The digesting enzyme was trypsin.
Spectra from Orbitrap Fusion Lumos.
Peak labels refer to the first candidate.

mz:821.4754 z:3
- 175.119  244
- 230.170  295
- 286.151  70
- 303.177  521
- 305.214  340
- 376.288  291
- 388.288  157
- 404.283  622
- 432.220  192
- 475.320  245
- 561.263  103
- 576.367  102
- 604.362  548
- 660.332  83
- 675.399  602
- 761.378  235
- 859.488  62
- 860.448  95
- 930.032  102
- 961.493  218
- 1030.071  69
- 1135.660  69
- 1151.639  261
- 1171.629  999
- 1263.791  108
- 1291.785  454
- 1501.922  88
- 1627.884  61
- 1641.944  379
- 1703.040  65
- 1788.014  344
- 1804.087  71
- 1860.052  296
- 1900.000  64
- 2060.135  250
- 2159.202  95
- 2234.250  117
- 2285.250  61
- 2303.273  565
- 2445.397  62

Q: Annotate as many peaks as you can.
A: y1 (175.119), y2-NH3 (286.151), y2 (303.177), intact tag (305.214), a1 (376.288), b1 (404.283), y3 (432.220), b2 (475.320), y4 (561.263), a3 (576.367), b3 (604.362), y5 (660.332), b4 (675.399), y6 (761.378), b6 (859.488), y7 (860.448), y14(2+) (930.032), y8 (961.493), y16(2+) (1030.071), y10 (1171.629), a7 (1263.791), b7 (1291.785), b9 (1501.922), y13 (1788.014)

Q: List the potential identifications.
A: {"[TMTpro]-VAEAPSK[TMTpro]PITVTVEEQR": 0.99}